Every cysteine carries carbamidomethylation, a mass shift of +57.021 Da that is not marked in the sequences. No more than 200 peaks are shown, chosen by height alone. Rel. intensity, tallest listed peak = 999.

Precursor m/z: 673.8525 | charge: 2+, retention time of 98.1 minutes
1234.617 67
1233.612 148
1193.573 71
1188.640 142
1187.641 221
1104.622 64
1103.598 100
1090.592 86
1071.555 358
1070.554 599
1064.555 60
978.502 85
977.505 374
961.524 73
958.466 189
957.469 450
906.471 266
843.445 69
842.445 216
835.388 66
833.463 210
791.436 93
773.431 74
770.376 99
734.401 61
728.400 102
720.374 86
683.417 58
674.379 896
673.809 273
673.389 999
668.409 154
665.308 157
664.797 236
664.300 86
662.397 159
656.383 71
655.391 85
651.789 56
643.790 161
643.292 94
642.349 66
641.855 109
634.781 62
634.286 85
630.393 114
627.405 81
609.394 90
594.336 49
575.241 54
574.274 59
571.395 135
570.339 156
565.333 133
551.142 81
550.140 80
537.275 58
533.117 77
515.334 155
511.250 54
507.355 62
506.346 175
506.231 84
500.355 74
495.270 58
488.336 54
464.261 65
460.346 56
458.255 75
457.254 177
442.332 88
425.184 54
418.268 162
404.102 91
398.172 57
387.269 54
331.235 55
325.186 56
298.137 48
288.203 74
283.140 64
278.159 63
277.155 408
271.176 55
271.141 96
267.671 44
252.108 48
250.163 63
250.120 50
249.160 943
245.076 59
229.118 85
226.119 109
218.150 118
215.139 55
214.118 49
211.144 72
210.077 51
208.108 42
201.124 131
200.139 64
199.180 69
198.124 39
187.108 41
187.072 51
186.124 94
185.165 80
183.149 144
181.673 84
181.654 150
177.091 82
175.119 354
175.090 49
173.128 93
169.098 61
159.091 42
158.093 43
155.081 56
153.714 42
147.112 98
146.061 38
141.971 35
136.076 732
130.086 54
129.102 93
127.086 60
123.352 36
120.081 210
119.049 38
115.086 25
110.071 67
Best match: LYLDNYFSIAK, confident, 99%
Formula: C65H95N13O18
Monoisotopic mass: 1345.6918 Da
Mass error: -1.0 ppm
Matched intensity: 33%
Bond coverage: 10 of 10
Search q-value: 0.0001
Species: Mycobacterium tuberculosis
Measured neutral mass: 1345.690 Da
Explained peaks: {"147.112": "y1", "218.150": "y2", "331.235": "y3", "418.268": "y4", "565.333": "y5", "728.400": "y6", "842.445": "y7", "957.469": "y8", "1070.554": "y9", "1233.612": "y10", "277.155": "b2", "129.102": "y1-H2O", "130.086": "y1-NH3", "200.139": "y2-H2O", "201.124": "y2-NH3", "249.160": "a2", "398.172": "int YFS", "425.184": "int NYF", "120.081": "imm F", "136.076": "imm Y", "250.163": "a2 iso1", "278.159": "b2 iso1", "843.445": "y7 iso1", "958.466": "y8 iso1", "1071.555": "y9 iso1", "1234.617": "y10 iso1"}
Apparently also in the isolation window: VNGVVGHGIPIADEFVQIR (3+, m/z 674.04): y1 175.119, b2 214.118, b3 271.141, y2 288.203, y4 515.334, y5 662.397, b9 833.463, y7 906.471, y8 977.505, y9 1090.592, y10 1187.641

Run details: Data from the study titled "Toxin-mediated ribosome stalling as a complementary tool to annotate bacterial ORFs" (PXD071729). Sample organism: Mycobacterium tuberculosis H37Rv. The digesting enzyme was trypsin. Measured on Orbitrap Eclipse.